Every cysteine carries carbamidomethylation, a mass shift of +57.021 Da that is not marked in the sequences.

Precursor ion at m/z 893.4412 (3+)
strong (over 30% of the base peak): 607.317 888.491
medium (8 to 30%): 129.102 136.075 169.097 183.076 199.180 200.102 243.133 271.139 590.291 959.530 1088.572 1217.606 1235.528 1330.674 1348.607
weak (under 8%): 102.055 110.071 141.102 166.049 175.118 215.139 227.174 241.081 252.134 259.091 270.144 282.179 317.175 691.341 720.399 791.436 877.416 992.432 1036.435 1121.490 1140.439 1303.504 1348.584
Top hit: AQAYKEWDENILEEAPAIPTAYR (confidence 99%)
Mass error: -0.2 ppm; Explained intensity: 89%; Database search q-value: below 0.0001; Measured neutral mass: 2677.302 Da; Residues the ladder does not order: A1-Q2, Y4-E6, P19-Y22
Matched peaks: 175.118 [y1], 607.317 [y5], 720.399 [y6], 791.436 [y7], 888.491 [y8], 959.530 [y9], 1088.572 [y10], 1217.606 [y11], 200.102 [b2], 271.139 [b3], 691.341 [b6], 877.416 [b7], 992.432 [b8], 1121.490 [b9], 1235.528 [b10], 1348.607 [b11], 590.291 [y5-NH3], 183.076 [b2-NH3], 141.102 [int. AP-CO], 169.097 [int. AP], 199.180 [int. IL-CO], 215.139 [int. LE-CO], 227.174 [int. IL], 241.081 [int. EE-H2O], 243.133 [int. LE], 252.134 [int. PTA-H2O], 259.091 [int. EE], 270.144 [int. PTA], 282.179 [int. PAI], 102.055 [E immonium], 136.075 [Y immonium]

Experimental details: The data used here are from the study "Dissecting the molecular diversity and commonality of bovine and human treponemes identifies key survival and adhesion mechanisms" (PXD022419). Sample details: material: cell pellet. Digested with trypsin. The measurements were made on Q Exactive.